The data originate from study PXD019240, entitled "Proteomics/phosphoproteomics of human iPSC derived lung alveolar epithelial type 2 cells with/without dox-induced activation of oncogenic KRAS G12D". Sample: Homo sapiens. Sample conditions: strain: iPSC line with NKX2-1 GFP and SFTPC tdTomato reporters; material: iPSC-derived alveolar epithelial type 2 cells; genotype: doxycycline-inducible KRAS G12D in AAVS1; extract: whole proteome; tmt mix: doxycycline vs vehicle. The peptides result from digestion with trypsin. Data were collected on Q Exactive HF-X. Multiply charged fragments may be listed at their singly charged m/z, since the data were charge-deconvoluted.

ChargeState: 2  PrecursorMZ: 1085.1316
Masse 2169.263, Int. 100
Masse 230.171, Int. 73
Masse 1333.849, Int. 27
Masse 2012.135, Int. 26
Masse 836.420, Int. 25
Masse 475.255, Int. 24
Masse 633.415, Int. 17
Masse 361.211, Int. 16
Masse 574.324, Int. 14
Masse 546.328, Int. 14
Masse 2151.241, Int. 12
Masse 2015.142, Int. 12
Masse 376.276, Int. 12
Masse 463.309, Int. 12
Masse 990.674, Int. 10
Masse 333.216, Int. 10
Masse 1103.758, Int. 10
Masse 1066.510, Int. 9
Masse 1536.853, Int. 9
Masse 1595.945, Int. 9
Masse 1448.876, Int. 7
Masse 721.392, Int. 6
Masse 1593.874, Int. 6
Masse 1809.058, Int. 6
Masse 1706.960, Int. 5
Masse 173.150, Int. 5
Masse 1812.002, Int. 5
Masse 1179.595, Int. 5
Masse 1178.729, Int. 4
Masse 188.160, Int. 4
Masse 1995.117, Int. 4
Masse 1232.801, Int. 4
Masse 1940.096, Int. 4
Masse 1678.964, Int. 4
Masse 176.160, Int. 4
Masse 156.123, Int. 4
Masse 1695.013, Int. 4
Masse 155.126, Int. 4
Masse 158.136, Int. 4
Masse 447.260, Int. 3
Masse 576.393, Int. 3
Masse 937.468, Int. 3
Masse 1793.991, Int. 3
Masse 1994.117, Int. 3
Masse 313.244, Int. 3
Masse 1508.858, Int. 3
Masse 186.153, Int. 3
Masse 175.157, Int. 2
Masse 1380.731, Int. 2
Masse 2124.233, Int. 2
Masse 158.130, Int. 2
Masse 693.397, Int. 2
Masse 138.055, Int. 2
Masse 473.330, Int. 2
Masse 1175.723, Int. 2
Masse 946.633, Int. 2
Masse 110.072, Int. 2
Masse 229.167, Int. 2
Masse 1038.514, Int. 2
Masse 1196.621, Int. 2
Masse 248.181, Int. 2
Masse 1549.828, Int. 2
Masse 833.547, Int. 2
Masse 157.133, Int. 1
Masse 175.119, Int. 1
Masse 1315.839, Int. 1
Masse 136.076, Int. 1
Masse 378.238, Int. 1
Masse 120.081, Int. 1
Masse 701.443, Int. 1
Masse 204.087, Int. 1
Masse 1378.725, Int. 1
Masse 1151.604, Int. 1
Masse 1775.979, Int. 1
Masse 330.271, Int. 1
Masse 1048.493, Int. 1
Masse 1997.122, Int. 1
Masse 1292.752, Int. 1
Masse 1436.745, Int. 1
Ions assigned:
120.081: immonium F
230.171: whole tag
333.216: a1+
361.211: b1+
376.276: y1+
447.260: a2+
463.309: y2+
475.255: b2+
546.328: a3+
574.324: b3+
576.393: y3+
633.415: y4+
693.397: a4+
701.443: internal TELK(tmt)
721.392: b4+
836.420: b5+
937.468: b6+
990.674: y5+
1038.514: a7+
1048.493: b7-H2O+
1066.510: b7+
1103.758: y6+
1151.604: a8+
1179.595: b8+
1232.801: y7+
1315.839: y8-H2O+
1333.849: y8+
1448.876: y9+
1508.858: a9+
1536.853: b9+
1593.874: b10+
1595.945: y10+
1678.964: a11+
1695.013: y11+
1706.960: b11+
1775.979: b12-H2O+
1793.991: b12+
1809.058: y12+
2169.263: prec+
Match: (tmt)-MNVFDTELK(tmt)GLSK(tmt) - 99%
Modifications: a TMT 6/10/11-plex tag on the N-terminus, a TMT 6/10/11-plex tag on K9 and a TMT 6/10/11-plex tag on K13
Elemental formula: C89[13C]12H168N19[15N]3O27S
Calculated monoisotopic mass: 2168.2484 Da
Precursor mass error: +0.1 ppm
Bonds covered: 12 of 12
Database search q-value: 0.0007
From protein: Sarcoplasmic/endoplasmic reticulum calcium ATPase 2 (ATP2A2, P16615)
Protein's organism: Homo sapiens
Stretches of unproven order: none